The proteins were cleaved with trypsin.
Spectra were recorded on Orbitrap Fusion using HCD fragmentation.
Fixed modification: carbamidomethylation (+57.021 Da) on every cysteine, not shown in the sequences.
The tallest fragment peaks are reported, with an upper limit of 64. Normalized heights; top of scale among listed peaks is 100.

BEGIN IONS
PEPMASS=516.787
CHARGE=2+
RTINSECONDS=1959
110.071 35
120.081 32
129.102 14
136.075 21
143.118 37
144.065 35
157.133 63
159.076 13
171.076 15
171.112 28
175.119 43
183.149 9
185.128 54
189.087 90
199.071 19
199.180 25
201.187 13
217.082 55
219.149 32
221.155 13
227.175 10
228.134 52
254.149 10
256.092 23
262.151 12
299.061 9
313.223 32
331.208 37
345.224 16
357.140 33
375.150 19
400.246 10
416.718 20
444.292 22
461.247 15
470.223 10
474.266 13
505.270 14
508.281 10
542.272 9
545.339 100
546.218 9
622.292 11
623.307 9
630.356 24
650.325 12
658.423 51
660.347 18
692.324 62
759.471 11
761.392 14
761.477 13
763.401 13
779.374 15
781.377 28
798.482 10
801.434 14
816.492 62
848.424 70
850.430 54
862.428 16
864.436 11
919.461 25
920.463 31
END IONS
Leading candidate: DTGTITLGVR - 99%
Molecular formula: C43H77N13O16 | Monoisotopic mass: 1031.5611 Da | Share of listed intensity explained: 34%
Annotated peaks: y5+ 545.339, a2+ 189.087, y8+ 816.492, b2+ 217.082, y6+ 658.423, y1+ 175.119, y3+ 331.208, b4-H2O+ 357.140, b3-H2O+ 256.092, y4+ 444.292, b4+ 375.150, b2-H2O+ 199.071, y7+ 759.471, b5-H2O+ 470.223, y8-H2O+ 798.482